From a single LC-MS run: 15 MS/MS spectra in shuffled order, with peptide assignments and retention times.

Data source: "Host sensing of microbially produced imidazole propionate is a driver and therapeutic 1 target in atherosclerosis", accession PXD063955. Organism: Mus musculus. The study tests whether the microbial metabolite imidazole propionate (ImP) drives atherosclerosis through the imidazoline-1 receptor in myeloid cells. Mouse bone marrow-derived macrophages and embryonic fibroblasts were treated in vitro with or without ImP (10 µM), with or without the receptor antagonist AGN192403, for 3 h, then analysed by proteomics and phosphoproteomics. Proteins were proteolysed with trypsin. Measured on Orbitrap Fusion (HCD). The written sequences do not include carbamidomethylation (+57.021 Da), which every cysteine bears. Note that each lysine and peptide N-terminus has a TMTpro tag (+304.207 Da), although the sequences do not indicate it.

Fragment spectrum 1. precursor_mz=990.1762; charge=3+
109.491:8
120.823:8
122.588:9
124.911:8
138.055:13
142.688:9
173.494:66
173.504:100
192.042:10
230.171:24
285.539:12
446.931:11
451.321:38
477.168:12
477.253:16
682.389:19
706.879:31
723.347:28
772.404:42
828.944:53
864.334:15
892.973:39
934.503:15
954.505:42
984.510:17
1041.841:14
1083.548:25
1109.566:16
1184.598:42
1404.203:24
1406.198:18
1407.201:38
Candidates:
#1 SSEDKQEMLQTEGSQCAK, almost certain, 99%
Fragment annotation: {"b9^2": 828.94, "y6": 954.51, "y8": 1184.60, "b8^2": 772.40, "b10^2": 892.97, "y1": 451.32, "b7^2": 706.88, "b4": 723.35, "y7": 1083.55, "y3": 682.39, "precursor-NH3^3": 984.51, "b11-H2O^2": 934.50}
Eluted at 100.6 min

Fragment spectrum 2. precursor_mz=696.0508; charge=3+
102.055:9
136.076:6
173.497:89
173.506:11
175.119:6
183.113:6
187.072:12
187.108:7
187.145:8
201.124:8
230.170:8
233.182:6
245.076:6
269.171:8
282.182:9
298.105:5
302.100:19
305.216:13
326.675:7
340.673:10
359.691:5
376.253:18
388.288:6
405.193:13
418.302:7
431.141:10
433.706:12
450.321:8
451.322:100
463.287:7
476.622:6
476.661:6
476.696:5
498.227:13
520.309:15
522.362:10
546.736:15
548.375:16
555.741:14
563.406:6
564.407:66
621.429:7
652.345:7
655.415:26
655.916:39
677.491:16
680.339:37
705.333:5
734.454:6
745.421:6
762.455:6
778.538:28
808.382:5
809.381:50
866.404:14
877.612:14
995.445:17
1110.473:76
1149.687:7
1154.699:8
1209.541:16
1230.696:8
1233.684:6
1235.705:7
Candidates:
#1 ASGCEGEDVVTLLK, almost certain, 99%
Fragment annotation: {"y1": 451.32, "b8": 1110.47, "y2": 564.41, "b5": 809.38, "b4": 680.34, "y4": 778.54, "int. GED": 302.10, "b1": 376.25, "b7": 995.45, "y3": 677.49, "b9": 1209.54, "b3": 520.31, "b6": 866.40, "y5": 877.61, "cleaved tag": 305.22, "int. EG": 187.07, "int. EGED": 431.14, "E immonium": 102.06, "int. VT": 201.12, "a4": 652.35, "b2": 463.29, "int. VT-H2O": 183.11, "int. ED": 245.08}
Eluted at 203.2 min

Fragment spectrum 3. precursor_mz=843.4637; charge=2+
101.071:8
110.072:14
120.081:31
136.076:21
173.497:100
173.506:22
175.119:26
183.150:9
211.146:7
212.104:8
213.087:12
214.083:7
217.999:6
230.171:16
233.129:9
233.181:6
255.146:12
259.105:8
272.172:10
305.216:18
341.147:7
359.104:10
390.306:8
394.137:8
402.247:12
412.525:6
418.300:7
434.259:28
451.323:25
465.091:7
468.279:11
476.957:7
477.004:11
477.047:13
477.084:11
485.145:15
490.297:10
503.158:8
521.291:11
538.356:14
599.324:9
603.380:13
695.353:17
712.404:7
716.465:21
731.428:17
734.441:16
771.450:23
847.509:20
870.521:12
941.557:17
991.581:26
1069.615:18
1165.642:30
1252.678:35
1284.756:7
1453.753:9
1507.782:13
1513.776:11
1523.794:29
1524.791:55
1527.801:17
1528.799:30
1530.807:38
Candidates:
#1 ESPLLFPYYPR, almost certain, 99%
Fragment annotation: {"y10": 1252.68, "F immonium": 120.08, "y9": 1165.64, "b1": 434.26, "y1": 175.12, "b6": 991.58, "Y immonium": 136.08, "cleaved tag": 305.22, "b4": 731.43, "y5": 695.35, "y2-NH3": 255.15, "b2": 521.29, "y2": 272.17}
Eluted at 247.7 min

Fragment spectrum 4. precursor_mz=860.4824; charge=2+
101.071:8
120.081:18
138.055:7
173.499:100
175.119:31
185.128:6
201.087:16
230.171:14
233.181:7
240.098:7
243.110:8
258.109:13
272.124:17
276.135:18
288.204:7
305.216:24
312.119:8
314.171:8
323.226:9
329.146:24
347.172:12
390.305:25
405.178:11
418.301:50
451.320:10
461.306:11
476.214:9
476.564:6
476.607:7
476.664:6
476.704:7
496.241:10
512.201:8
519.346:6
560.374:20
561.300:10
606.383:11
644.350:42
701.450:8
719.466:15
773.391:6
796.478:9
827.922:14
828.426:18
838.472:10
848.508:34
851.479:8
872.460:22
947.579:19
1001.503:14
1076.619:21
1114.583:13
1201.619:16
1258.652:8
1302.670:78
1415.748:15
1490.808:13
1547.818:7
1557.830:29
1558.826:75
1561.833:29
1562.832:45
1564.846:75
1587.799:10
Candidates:
#1 ITSLEVENQNLR, almost certain, 99%
Fragment annotation: {"y11": 1302.67, "b1": 418.30, "y5": 644.35, "b5": 848.51, "y1": 175.12, "a1": 390.31, "cleaved tag": 305.22, "y7": 872.46, "b7": 1076.62, "b6": 947.58, "y10": 1201.62, "b10-NH3": 1415.75, "b4": 719.47, "y8": 1001.50, "y9": 1114.58, "b3": 606.38, "b4-H2O": 701.45, "precursor-H2O^2": 851.48, "Q immonium": 101.07, "y2": 288.20, "y6": 773.39, "b2": 519.35}
Eluted at 143.6 min

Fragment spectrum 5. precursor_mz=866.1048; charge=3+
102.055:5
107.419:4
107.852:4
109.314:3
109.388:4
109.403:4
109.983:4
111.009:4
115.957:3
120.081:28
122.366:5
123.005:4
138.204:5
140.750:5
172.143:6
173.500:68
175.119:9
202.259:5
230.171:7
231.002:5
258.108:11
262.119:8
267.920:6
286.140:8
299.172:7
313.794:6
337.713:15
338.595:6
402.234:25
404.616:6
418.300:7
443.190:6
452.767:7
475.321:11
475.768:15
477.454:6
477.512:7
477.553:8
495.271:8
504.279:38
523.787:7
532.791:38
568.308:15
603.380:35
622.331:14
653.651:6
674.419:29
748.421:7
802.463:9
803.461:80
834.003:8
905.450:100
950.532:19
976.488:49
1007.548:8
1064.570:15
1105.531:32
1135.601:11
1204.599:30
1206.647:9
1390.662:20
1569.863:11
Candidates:
#1 GLGAAEFGGAAGEVEAPGETFAQR, almost certain, 98%
Fragment annotation: {"y8": 905.45, "b6": 803.46, "y9": 976.49, "b4": 603.38, "y10": 1105.53, "y11": 1204.60, "b5": 674.42, "F immonium": 120.08, "y13": 1390.66, "b7": 950.53, "b9": 1064.57, "y5": 622.33, "int. AGE": 258.11, "b10": 1135.60, "b2": 475.32, "b11": 1206.65, "y1": 175.12, "int. GEV": 286.14, "int. FGG": 262.12, "b8": 1007.55, "E immonium": 102.06}
Eluted at 205.3 min

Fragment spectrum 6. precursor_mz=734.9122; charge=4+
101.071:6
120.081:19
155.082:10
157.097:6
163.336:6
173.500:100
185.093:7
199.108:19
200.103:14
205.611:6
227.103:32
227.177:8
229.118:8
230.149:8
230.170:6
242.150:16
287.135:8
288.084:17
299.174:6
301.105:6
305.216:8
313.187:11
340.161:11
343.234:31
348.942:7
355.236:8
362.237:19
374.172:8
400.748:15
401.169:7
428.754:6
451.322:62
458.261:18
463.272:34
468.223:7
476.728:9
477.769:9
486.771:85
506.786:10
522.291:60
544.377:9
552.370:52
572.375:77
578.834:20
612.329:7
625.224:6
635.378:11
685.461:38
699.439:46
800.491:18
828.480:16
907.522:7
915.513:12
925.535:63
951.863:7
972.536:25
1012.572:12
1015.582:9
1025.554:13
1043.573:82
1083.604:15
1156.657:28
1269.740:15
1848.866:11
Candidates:
#1 GPLLDDGALLQAVSAGAASPEFTK, almost certain, 99%
Fragment annotation: {"b8": 1043.57, "b3": 572.38, "y5": 925.54, "y1": 451.32, "y2": 552.37, "y3": 699.44, "b4": 685.46, "y5^2": 463.27, "int. PE": 227.10, "b9": 1156.66, "b7": 972.54, "int. PE-CO": 199.11, "F immonium": 120.08, "b1": 362.24, "b5": 800.49, "int. DDG": 288.08, "y4": 828.48, "int. LQ": 242.15, "b10": 1269.74, "y7": 1083.60, "int. QA": 200.10, "b8-H2O": 1025.55, "b6": 915.51, "y6": 1012.57, "int. LQA": 313.19, "y6^2": 506.79, "a3": 544.38, "a8": 1015.58, "int. LD": 229.12, "int. LL": 227.18, "int. LLQ": 355.24, "int. SAGA": 287.14, "int. PEF": 374.17, "cleaved tag": 305.22, "y5-H2O": 907.52, "int. SP": 185.09, "int. LDDG": 401.17, "int. QAV": 299.17, "Q immonium": 101.07, "int. SP-CO": 157.10}
Eluted at 325.8 min

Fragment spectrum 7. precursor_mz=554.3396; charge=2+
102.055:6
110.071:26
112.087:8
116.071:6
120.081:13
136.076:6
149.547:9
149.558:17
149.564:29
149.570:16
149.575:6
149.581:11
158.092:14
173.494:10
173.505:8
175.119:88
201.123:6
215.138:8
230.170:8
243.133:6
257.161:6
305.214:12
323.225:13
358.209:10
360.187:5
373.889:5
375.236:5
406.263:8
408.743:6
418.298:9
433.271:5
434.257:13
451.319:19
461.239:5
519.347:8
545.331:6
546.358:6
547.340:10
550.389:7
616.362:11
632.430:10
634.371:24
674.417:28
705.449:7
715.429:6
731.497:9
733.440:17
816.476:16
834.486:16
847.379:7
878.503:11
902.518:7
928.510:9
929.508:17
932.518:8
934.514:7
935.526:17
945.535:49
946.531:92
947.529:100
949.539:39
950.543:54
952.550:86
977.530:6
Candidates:
#1 ELSVTVR, almost certain, 99%
Fragment annotation: {"y1": 175.12, "y6": 674.42, "b3": 634.37, "b4": 733.44, "b5": 834.49, "b5-H2O": 816.48, "y1-NH3": 158.09, "b1": 434.26, "cleaved tag": 305.21, "b3-H2O": 616.36, "y3-NH3": 358.21, "b2": 547.34, "a1": 406.26, "a2": 519.35, "R-NH3 immonium": 112.09, "a4": 705.45, "b4-H2O": 715.43, "E immonium": 102.06, "y2-NH3": 257.16, "precursor-H2O^2": 545.33, "y3": 375.24}
Eluted at 94.5 min

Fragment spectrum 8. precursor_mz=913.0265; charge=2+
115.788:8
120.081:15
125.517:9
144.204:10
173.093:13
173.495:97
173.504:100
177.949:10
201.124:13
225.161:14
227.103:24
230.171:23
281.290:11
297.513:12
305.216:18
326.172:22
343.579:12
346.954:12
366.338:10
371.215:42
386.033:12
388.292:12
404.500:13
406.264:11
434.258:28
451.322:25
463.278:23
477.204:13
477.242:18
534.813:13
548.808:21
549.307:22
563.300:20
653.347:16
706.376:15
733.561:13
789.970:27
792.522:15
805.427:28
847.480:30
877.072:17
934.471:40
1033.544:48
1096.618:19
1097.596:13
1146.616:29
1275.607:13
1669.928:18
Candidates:
#1 EELEEVIKDI, almost certain, 99%
Fragment annotation: {"b6": 1033.54, "b5": 934.47, "b9^2": 847.48, "b7": 1146.62, "b4": 805.43, "b1": 434.26, "b8^2": 789.97, "b2": 563.30, "cleaved tag": 305.22, "y4": 792.52, "a1": 406.26}
Eluted at 287.3 min

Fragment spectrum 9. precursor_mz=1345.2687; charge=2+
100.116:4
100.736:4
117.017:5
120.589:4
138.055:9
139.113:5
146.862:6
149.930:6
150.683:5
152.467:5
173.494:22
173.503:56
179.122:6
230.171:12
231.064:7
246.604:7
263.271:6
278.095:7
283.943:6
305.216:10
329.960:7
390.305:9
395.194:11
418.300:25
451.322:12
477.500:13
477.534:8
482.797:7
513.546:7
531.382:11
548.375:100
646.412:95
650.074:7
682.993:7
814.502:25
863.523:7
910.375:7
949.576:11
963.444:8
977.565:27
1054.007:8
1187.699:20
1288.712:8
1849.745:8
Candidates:
#1 ILDPAYPDVTLPLNSEVPK, almost certain, 99%
Fragment annotation: {"y2": 548.38, "b3": 646.41, "b6": 977.57, "b5": 814.50, "b1": 418.30, "y8": 1187.70, "y1": 451.32, "a6": 949.58, "b2": 531.38, "cleaved tag": 305.22, "a1": 390.31, "b9": 1288.71, "y5": 863.52}
Eluted at 306.5 min

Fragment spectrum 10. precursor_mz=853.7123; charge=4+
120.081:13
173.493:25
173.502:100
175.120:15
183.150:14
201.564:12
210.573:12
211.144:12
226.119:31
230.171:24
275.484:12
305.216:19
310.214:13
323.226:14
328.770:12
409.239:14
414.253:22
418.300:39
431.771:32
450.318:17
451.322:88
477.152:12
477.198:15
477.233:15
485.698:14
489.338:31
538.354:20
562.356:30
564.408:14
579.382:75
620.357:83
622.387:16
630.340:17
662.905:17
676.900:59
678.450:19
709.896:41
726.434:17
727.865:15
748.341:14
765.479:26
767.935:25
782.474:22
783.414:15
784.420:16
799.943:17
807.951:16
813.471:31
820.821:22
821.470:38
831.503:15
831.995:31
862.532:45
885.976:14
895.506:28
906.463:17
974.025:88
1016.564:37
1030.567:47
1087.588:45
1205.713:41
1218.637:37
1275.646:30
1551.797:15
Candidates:
#1 LAPASTMASQRPVSSTGINFDNPSVQK, almost certain, 99%
Fragment annotation: {"y1": 451.32, "b17^2": 974.03, "y2": 579.38, "b18^2": 1030.57, "b19^2": 1087.59, "y5": 862.53, "b11^2": 709.90, "b1": 418.30, "b21^2": 1218.64, "y5^2": 431.77, "b2": 489.34, "b22^2": 1275.65, "y2-NH3": 562.36, "y4": 765.48, "y3": 678.45, "cleaved tag": 305.22, "b13^2": 807.95, "b15-H2O^2": 885.98, "F immonium": 120.08}
Eluted at 178.8 min

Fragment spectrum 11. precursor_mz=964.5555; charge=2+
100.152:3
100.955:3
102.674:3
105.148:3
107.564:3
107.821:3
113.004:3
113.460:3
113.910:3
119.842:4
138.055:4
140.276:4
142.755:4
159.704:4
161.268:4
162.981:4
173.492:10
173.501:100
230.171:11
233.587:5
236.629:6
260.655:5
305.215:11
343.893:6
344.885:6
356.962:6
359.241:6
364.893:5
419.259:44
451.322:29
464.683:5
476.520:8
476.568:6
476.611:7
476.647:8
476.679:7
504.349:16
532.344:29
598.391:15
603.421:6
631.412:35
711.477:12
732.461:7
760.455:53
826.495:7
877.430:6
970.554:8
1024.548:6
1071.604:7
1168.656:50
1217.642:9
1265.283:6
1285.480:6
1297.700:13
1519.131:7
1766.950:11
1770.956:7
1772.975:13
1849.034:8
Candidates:
#1 NIVEPTSGDLFK, almost certain, 99%
Fragment annotation: {"b4": 760.46, "y8": 1168.66, "b1": 419.26, "b3": 631.41, "b2": 532.34, "y1": 451.32, "a2": 504.35, "y2": 598.39, "y9": 1297.70, "y3": 711.48, "cleaved tag": 305.22, "b9": 1217.64, "y6": 970.55, "y4": 826.50, "y7": 1071.60, "a4": 732.46, "a3": 603.42}
Eluted at 199.2 min

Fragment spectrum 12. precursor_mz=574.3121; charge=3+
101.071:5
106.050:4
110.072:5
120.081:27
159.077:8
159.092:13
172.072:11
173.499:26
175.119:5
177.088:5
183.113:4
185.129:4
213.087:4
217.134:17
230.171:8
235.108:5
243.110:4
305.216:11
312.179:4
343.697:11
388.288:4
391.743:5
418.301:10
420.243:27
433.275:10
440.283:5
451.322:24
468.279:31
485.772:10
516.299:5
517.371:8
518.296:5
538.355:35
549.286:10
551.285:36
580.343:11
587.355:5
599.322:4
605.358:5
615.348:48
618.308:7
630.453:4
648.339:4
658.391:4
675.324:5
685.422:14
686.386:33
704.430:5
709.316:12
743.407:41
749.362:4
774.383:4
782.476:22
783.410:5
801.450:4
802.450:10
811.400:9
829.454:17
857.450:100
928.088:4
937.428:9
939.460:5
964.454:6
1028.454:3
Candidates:
#1 DMPYQPFSK, almost certain, 99%
Fragment annotation: {"b2": 551.29, "y2": 538.36, "F immonium": 120.08, "b1": 420.24, "y1": 451.32, "y4": 782.48, "y3": 685.42, "cleaved tag": 305.22, "b4": 811.40, "y4^2": 391.74, "Q immonium": 101.07, "a4": 783.41, "b5": 939.46, "b3": 648.34}
Eluted at 162.5 min

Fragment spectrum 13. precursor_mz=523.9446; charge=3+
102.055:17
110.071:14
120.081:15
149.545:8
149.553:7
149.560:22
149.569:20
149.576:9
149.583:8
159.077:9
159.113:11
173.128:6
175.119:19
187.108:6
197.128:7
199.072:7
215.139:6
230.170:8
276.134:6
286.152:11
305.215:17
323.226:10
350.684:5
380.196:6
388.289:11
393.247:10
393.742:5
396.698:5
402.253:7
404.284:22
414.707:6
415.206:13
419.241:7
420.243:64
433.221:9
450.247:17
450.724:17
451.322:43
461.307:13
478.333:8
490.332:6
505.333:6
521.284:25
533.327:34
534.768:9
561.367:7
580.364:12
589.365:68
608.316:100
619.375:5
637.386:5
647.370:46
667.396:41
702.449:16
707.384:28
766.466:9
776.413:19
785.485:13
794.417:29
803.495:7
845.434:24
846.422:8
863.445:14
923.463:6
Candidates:
#1 DLNESVSAFQR, almost certain, 99%
Fragment annotation: {"y5": 608.32, "b1": 420.24, "b3": 647.37, "b2": 533.33, "y7": 794.42, "y6": 707.38, "y4": 521.28, "b5-H2O": 845.43, "b4": 776.41, "y1": 175.12, "y3": 450.25, "cleaved tag": 305.22, "E immonium": 102.06, "F immonium": 120.08, "b5": 863.45, "int. SV-CO": 159.11, "y2-NH3": 286.15, "y3-NH3": 433.22, "int. SA": 159.08, "b5-NH3": 846.42, "int. SV": 187.11, "a2": 505.33, "y8": 923.46, "int. FQ": 276.13, "a3": 619.38}
Eluted at 119.5 min

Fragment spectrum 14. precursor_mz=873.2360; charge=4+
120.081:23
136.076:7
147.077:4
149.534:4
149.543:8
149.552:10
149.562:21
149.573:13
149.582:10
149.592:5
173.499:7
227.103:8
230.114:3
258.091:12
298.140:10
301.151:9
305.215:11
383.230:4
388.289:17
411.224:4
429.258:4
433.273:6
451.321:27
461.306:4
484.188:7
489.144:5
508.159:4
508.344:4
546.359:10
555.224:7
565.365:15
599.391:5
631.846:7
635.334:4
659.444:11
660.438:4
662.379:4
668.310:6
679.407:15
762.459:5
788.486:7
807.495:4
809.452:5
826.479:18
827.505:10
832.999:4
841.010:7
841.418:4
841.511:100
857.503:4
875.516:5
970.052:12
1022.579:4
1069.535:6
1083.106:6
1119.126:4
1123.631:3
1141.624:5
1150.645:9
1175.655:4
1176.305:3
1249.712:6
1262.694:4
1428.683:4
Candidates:
#1 QLLESFQVKPCPEAISEVFNNK, almost certain, 99%
Fragment annotation: {"b9^2": 841.51, "y1": 451.32, "F immonium": 120.08, "y4": 826.48, "y2": 565.37, "y3": 679.41, "int. PC": 258.09, "b11^2": 970.05, "cleaved tag": 305.22, "b3": 659.44, "b2": 546.36, "int. PEA": 298.14, "b7": 1150.65, "int. PE": 227.10, "b4": 788.49, "int. PCPE": 484.19, "int. PCPEA": 555.22, "int. PCPEAI": 668.31, "b8": 1249.71, "b1": 433.27, "b13^2": 1083.11, "y4-NH3": 809.45, "y7": 1141.62, "b5": 875.52, "int. PEAI": 411.22, "b6": 1022.58, "b5-H2O": 857.50, "y3-NH3": 662.38, "b9-NH3^2": 833.00, "int. QVK": 660.44}
Eluted at 302.9 min

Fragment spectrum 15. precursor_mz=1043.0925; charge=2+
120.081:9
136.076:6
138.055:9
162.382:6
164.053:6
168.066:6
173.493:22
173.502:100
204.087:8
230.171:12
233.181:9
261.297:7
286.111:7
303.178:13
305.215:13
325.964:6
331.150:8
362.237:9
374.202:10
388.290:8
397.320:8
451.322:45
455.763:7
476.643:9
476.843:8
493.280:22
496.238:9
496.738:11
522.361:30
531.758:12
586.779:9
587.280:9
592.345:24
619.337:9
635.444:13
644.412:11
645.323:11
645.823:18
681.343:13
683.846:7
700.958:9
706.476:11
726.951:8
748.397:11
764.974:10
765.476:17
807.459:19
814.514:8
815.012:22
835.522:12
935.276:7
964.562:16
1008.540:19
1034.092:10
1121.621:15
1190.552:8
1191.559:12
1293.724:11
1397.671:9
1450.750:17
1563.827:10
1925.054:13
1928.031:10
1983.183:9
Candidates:
#1 GMVSLSEIEEALAK, almost certain, 99%
Fragment annotation: {"y1": 451.32, "y2": 522.36, "b3": 592.35, "b2": 493.28, "b7": 1008.54, "b11": 1450.75, "y6": 964.56, "b8": 1121.62, "cleaved tag": 305.22, "y3": 635.44, "y5": 835.52, "y4": 706.48, "y9": 1293.72, "b12": 1563.83, "precursor-H2O^2": 1034.09, "b1": 362.24}
Eluted at 317.8 min